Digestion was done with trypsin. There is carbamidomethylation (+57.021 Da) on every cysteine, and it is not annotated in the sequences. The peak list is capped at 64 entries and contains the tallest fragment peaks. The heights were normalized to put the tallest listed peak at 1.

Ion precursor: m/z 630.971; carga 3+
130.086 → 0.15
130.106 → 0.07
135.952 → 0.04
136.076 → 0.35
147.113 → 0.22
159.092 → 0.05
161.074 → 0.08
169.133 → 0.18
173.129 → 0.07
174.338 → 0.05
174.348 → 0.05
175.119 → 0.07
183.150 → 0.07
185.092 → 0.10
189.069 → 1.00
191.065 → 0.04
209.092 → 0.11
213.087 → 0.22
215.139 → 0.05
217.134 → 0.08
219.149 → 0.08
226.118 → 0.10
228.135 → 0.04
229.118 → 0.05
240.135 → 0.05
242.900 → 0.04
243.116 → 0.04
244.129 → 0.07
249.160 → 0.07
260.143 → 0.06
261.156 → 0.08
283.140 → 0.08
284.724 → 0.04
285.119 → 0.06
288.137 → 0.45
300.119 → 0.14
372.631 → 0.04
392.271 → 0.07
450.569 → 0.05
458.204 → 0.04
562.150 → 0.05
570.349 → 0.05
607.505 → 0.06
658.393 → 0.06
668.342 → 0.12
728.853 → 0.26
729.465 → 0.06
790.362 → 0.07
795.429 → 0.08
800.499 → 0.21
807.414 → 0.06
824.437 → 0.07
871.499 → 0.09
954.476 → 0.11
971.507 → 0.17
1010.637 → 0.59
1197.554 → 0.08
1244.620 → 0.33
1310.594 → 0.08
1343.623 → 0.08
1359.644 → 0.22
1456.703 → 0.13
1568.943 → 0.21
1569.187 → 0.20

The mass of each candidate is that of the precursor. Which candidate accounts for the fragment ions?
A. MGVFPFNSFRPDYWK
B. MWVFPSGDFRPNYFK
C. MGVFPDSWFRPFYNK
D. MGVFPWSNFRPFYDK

Best fit: C
Matched b and y ions by option: 6 for A, 4 for B, 11 for C and 6 for D.

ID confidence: 0.99
Marked peaks:
ion	m/z
y1-17	130.09
imm(Y)	136.08
y1	147.11
imm(W)	159.09
a2	161.07
internal PD-28	185.09
b2	189.07
internal PD	213.09
y2-17	244.13
a3	260.14
y2	261.16
b3	288.14
internal PDS	300.12
y5	668.34
y11^2	728.85
y6-17	807.41
y6	824.44
y7-17	954.48
y7	971.51
y9	1244.62
y10	1359.64
y11	1456.70